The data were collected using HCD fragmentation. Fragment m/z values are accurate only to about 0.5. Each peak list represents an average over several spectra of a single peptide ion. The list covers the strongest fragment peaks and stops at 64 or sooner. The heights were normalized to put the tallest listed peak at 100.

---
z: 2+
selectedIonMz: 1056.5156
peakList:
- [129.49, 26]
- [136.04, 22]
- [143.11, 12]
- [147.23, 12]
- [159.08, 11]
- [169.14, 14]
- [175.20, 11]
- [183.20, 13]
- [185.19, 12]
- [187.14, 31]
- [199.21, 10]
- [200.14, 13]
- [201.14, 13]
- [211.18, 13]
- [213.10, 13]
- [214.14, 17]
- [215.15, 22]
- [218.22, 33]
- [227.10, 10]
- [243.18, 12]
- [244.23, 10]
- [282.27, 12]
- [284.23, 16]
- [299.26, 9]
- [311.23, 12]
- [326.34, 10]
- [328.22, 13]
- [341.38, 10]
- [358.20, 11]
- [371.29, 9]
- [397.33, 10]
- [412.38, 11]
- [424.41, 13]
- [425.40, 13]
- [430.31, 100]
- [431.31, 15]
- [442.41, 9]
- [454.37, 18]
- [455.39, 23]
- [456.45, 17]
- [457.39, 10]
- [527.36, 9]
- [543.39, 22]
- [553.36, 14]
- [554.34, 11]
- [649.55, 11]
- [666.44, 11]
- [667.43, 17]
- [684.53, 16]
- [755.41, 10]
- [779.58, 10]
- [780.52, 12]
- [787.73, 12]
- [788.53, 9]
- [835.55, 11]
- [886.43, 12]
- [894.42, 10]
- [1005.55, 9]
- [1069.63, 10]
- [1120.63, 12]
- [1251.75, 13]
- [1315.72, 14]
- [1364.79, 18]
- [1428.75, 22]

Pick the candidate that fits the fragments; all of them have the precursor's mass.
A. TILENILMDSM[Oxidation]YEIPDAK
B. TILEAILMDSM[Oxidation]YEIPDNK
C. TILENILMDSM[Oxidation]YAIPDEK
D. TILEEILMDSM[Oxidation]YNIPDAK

A fits best.

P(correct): 95%
Also possible: TILENILM[Oxidation]DSMYEIPDAK, 5%
Fragment ions (best match): 136.04 -> Y immonium | 147.23 -> y1 | 187.14 -> a2 | 200.14 -> y2-H2O | 215.15 -> b2 | 218.22 -> y2 | 328.22 -> b3 | 430.31 -> y4 | 431.31 -> y4 isotope | 543.39 -> y5 | 553.36 -> b5-H2O | 666.44 -> b6-H2O | 667.43 -> b6-NH3 | 684.53 -> b6 | 779.58 -> b7-H2O | 780.52 -> b7-NH3 | 835.55 -> y7 | 1069.63 -> y9 | 1315.72 -> y11 | 1428.75 -> y12